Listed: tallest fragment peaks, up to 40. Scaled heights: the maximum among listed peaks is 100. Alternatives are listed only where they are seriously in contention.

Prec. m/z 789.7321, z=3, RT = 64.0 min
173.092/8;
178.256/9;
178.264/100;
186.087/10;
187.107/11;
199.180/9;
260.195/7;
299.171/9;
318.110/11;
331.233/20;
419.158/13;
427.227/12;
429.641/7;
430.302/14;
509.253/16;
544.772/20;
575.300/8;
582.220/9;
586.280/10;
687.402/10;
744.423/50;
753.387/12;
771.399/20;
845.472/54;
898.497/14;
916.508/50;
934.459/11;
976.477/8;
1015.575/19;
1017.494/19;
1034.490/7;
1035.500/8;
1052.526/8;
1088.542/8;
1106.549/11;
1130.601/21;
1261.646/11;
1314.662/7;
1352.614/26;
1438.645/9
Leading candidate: IGQGASGTVYTAMDVATGQEVAIK
Chance of being right: 0.99
Alternative assignments: none close
PTMs: none | Elemental formula: C101H167N27O36S | Calculated monoisotopic mass: 2366.1788 Da | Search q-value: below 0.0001 | Residues the ladder does not order: I1-Q3, G4-A5, S6-V9, Q19-E20, I23-K24
Assignments: 260.20 -> y2 | 331.23 -> y3 | 430.30 -> y4 | 687.40 -> y6 | 744.42 -> y7 | 845.47 -> y8 | 916.51 -> y9 | 1015.58 -> y10 | 1130.60 -> y11 | 1261.65 -> y12 | 299.17 -> b3 | 427.23 -> b5 | 771.40 -> b9 | 934.46 -> b10 | 1035.50 -> b11 | 1106.55 -> b12 | 1352.61 -> b14 | 898.50 -> y9-H2O | 1314.66 -> y13-H2O | 753.39 -> b9-H2O | 1017.49 -> b11-H2O | 1088.54 -> b12-H2O | 173.09 -> int(TA) | 186.09 -> int(GQ) | 318.11 -> int(AMD) | 419.16 -> int(TAMD)

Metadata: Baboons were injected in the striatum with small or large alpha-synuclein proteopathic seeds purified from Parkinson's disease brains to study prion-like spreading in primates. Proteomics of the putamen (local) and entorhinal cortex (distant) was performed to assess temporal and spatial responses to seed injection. Sample conditions: organism: Papio (baboon). Digest: trypsin. The instrument was Orbitrap Fusion Lumos, and the fragmentation method was HCD.